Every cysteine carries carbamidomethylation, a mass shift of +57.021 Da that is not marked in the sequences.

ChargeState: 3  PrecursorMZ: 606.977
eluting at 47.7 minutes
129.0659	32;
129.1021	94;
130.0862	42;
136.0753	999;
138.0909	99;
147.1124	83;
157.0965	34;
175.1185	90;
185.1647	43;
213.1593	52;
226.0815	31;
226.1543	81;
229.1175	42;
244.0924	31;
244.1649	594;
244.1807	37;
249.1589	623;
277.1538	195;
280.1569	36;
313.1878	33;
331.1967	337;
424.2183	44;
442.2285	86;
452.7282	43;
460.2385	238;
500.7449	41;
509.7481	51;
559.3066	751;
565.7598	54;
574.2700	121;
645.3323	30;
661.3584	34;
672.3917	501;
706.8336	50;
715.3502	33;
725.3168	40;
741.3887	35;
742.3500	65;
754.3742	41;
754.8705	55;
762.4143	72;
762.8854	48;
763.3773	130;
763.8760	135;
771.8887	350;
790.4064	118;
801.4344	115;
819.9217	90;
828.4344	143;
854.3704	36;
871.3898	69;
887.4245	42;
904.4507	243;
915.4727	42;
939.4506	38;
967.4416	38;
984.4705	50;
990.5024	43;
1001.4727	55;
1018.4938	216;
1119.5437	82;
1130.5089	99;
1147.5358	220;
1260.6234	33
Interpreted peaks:
- 129.1021: y1-H2O
- 130.0862: y1-NH3
- 136.0753: imm. Y
- 147.1124: y1
- 157.0965: y3-H2O++
- 185.1647: internal IV-CO
- 213.1593: internal IV
- 226.0815: internal EN-H2O
- 226.1543: y2-H2O
- 229.1175: internal VE
- 244.0924: internal EN
- 244.1649: y2
- 249.1589: a2
- 277.1538: b2
- 280.1569: y5++
- 313.1878: y3-H2O
- 331.1967: y3
- 442.2285: y4-H2O
- 452.7282: b7++
- 460.2385: y4
- 500.7449: b8-H2O++
- 509.7481: b8++
- 559.3066: y5
- 565.7598: b9-NH3++
- 574.2700: b9++
- 661.3584: b5
- 672.3917: y6
- 706.8336: y12-NH3++
- 715.3502: y12++
- 762.4143: a6
- 762.8854: y13-H2O++
- 763.3773: y13-NH3++
- 763.8760: y13-NH3++ iso1
- 771.8887: y13++
- 790.4064: b6
- 801.4344: y7
- 819.9217: y14-NH3++
- 828.4344: y14++
- 887.4245: b7-NH3
- 904.4507: b7
- 915.4727: y8
- 990.5024: a8
- 1001.4727: b8-NH3
- 1018.4938: b8
- 1119.5437: a9
- 1130.5089: b9-NH3
- 1147.5358: b9
- 1260.6234: b10
Suggested sequence: YLLRDENNEIVESPK
Probability correct: 99%
Modified residues: none; Chemical formula: C79H127N21O28; Monoisotopic mass: 1817.9159 Da; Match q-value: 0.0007; Taxon: Nitrososphaera viennensis; Residues whose order the peaks leave open: R4-D5

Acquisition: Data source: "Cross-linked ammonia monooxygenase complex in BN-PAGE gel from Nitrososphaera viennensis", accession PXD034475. The sample was taken from Nitrososphaera viennensis EN76. Membranes from ultracentrifugation, DDM extraction, BN-PAGE; AMO band cut and cross-linked in-gel with DSSO, trypsin digestion; nano-LC (UltiMate 3000 RSLC) on Q Exactive HF-X, with or without FAIMS at CV -40/-55/-70 V. Sample conditions: strain: EN76; material: membrane protein complex (ammonia monooxygenase band); treatment: DSSO cross-linking; medium: freshwater medium with ammonium chloride and pyruvate, continuous culture; extract: DDM membrane extract, BN-PAGE band 7. The proteins were cleaved with trypsin. Note that fragmentation was by HCD.